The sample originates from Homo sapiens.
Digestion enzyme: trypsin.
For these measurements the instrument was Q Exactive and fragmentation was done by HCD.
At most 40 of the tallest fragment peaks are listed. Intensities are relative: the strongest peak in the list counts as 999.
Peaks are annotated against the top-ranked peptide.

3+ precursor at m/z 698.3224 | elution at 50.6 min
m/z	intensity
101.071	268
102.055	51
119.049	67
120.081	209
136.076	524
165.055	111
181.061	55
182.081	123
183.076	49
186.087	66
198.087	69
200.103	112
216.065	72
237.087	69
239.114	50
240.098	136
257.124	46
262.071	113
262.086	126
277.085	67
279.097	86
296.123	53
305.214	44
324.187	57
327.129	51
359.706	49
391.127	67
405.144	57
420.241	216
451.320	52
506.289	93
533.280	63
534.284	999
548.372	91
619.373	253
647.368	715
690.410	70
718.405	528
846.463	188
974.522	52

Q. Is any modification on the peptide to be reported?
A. Yes. The peptide carries the following: a TMTpro tag on the N-terminus and oxidation on M10.

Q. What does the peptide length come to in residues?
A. The peptide is 15 residues long.

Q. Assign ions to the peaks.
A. 182.081 y1+, 296.123 y2+, 420.241 b1+, 534.284 b2+, 647.368 b3+, 718.405 b4+, 846.463 b5+, 974.522 b6+, 279.097 y2-NH3+, 506.289 a2+, 619.373 a3+, 690.410 a4+, 186.087 internal-AN, 200.103 internal-AQ, 257.124 internal-QQ, 262.086 internal-NM[Oxidation], 277.085 internal-M[Oxidation]E, 391.127 internal-NM[Oxidation]E, 405.144 internal-M[Oxidation]EQ, 101.071 imm. Q, 102.055 imm. E, 120.081 imm. F, 136.076 imm. Y, 305.214 whole tag

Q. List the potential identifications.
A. [TMTpro]-DNLAQQSFNM[Oxidation]EQANY, probability 0.99

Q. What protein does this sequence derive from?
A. Charged multivesicular body protein 5 (CHMP5, Q9NZZ3), residues 80 to 94.

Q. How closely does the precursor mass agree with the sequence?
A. By calculation the m/z is 698.3237, which means an error of -1.8 ppm.

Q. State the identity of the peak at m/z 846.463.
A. The peak at m/z 846.463 is the ion b5+, which here means the first 5 residues (DNLAQ), charge 1+.

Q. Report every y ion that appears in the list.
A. y1 and y2.